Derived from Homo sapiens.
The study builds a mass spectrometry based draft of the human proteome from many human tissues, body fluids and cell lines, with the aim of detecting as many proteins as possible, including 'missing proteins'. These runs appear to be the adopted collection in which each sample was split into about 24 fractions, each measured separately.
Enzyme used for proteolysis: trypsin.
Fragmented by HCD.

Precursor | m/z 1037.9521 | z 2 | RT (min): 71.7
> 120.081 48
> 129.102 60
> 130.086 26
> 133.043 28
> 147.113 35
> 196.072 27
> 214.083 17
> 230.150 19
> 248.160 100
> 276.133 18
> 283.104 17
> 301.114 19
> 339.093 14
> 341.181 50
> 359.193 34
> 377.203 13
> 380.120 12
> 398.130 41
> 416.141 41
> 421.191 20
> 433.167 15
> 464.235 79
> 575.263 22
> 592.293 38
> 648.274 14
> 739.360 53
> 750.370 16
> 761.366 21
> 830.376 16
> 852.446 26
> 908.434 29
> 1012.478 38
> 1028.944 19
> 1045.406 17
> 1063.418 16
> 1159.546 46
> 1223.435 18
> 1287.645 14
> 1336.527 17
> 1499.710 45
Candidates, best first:
1. (+42.01)-NGSDC(+57.02)PDKFC(+57.02)LFQSETK | 0.90
Precursor mass error: +6.0 ppm; Backbone bonds with an ion: 14 of 16; From protein: Lactotransferrin (LTF, P02788); Position in protein: 642-658; Organism: Homo sapiens; Stretches of unproven order: N1-G2, P6-D7
Assignments:
120.081,imm F
129.102,y1-H2O
130.086,y1-NH3
133.043,imm C(cam)
147.113,y1
196.072,b2-H2O
214.083,b2
230.150,y2-H2O
248.160,y2
276.133,int. FQ
283.104,b3-H2O
301.114,b3
341.181,int. PDK
359.193,y3-H2O
377.203,y3
398.130,b4-H2O
416.141,b4
421.191,int. FC(+57.02)L
464.235,y4
575.263,y5-NH3
592.293,y5
739.360,y6
750.370,y12^2+
761.366,int. PDKFC(+57.02)L
830.376,y13^2+
852.446,y7
1012.478,y8
1028.944,p-H2O^2+
1045.406,b9-H2O
1063.418,b9
1159.546,y9
1223.435,b10
1287.645,y10
1336.527,b11
1499.710,y12